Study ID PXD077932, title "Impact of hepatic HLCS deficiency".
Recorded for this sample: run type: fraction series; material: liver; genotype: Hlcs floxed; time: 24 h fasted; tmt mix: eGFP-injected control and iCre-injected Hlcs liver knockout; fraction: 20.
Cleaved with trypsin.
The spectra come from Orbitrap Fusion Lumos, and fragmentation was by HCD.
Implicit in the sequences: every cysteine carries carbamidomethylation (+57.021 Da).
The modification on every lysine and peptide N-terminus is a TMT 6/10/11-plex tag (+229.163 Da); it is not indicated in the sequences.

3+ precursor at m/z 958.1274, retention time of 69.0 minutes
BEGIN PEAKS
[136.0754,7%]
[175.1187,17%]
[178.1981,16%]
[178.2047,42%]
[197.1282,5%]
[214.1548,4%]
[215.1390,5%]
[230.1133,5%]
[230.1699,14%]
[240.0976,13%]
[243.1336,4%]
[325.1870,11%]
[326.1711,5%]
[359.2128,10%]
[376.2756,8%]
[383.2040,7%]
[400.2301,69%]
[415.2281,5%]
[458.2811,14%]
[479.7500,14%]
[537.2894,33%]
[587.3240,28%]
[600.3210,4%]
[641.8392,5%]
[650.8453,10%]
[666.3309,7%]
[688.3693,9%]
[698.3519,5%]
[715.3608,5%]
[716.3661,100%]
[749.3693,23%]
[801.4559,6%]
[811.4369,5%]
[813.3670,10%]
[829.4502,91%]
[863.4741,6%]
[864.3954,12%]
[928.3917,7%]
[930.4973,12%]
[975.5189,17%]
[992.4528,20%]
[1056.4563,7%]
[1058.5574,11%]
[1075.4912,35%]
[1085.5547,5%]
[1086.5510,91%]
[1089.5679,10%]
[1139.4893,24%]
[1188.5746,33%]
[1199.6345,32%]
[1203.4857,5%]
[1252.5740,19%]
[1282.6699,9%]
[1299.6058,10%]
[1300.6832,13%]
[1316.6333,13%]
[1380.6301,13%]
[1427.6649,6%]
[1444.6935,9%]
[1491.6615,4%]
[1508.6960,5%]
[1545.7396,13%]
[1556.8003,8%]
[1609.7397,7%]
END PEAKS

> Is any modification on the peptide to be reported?
Modified: yes (oxidation on M13 and oxidation on M16).

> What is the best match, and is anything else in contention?
EVEELEQLTQQLM(ox)QDM(ox)EHPQR (0.99)

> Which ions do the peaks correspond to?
{"175.12": "y1", "197.13": "internal LT-H2O", "215.14": "internal LT", "230.11": "internal TQ", "230.17": "whole tag", "243.13": "internal EL", "359.21": "b1", "383.20": "y3-NH3", "400.23": "y3", "458.28": "b2", "537.29": "y4", "587.32": "b3", "666.33": "y5", "688.37": "a4", "698.35": "b4-H2O", "716.37": "b4", "749.37": "y6-CH4SO", "801.46": "a5", "811.44": "b5-H2O", "813.37": "y6", "829.45": "b5", "864.40": "y7-CH4SO", "928.39": "y7", "992.45": "y8-CH4SO", "1056.46": "y8", "1058.56": "a7", "1086.55": "b7", "1139.49": "y9-CH4SO", "1199.63": "b8", "1203.49": "y9", "1252.57": "y10-CH4SO", "1282.67": "b9-H2O", "1300.68": "b9", "1380.63": "y11-CH4SO", "1508.70": "y12-CH4SO", "1556.80": "b11", "1609.74": "y13-CH4SO"}

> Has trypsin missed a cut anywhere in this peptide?
No, none.

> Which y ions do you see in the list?
y1, y3, y4, y5, y6, y7, y8 and y9.